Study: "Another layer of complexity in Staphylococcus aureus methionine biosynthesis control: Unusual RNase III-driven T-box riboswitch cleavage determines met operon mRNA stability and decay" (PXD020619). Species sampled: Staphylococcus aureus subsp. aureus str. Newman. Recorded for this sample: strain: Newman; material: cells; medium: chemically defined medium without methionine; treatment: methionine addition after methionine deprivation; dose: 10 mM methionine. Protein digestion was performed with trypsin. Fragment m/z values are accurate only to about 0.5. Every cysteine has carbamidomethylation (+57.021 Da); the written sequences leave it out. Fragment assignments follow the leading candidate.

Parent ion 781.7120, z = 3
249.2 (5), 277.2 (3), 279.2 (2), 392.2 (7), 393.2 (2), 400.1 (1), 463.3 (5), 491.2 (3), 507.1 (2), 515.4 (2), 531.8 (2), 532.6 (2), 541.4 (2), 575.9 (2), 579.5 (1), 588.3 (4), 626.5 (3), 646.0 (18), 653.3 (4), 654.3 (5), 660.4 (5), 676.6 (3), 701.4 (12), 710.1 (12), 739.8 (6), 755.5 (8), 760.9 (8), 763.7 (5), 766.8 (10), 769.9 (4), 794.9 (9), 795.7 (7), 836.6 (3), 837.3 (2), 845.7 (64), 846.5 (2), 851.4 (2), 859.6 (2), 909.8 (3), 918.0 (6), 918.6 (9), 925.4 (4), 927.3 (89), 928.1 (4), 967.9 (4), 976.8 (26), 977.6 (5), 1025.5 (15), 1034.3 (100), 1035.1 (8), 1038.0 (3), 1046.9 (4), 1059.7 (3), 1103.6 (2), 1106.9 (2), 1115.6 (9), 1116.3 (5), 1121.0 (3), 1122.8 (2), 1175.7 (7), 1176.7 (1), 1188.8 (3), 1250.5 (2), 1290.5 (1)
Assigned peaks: 660.4 = y5; 1175.7 = y10; 588.3 = y10++; 646.0 = y11++; 710.1 = y12++; 766.8 = y13++; 794.9 = y14++; 845.7 = y15++; 927.3 = y16++; 976.8 = y17++; 1034.3 = y18++; 1115.6 = y19++; 277.2 = b2; 392.2 = b3; 491.2 = b4; 654.3 = b5; 755.5 = b6; 925.4 = b8; 836.6 = y15-H2O++; 918.0 = y16-H2O++; 249.2 = a2; 393.2 = b3 M+1; 1176.7 = y10 M+1
Potential peptides:
1) LYDVYTGIQN(deam)GTLEDKNGWR	95%
PTMs: deamidation on N10 | Theoretical neutral mass: 2342.1179 Da | Share of listed intensity explained: 72% | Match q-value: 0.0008 | From protein: Probable branched-chain-amino-acid aminotransferase (ilvE, P63512) | Location: 333-352 | Organism: Staphylococcus aureus | Measured neutral mass: 2342.114 Da